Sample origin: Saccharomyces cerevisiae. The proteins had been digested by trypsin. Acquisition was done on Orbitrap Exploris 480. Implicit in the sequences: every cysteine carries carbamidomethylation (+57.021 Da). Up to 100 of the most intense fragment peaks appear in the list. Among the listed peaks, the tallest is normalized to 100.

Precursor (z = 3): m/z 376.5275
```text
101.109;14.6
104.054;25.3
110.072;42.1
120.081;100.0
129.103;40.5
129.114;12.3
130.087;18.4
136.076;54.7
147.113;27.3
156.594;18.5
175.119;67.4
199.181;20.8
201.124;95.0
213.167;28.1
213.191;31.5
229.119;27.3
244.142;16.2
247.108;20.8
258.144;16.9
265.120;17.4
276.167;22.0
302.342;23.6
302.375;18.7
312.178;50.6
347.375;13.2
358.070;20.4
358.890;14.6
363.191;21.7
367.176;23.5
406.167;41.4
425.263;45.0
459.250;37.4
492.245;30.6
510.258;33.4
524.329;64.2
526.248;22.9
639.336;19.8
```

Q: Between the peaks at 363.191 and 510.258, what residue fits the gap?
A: With a residue mass of 147.068, phenylalanine (F) matches the gap of 147.067.

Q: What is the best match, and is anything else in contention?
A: MHHVLFSEK
Confidence: 0.99

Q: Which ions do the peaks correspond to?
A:
immonium K: 101.109
immonium M: 104.054
immonium H: 110.072
immonium F: 120.081
y1-H2O: 129.103
y1-NH3: 130.087
y1: 147.113
y2-H2O: 258.144
y5(2+): 312.178
y3: 363.191
b3: 406.167
y4-H2O: 492.245
y4: 510.258

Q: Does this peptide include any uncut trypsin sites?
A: It has none.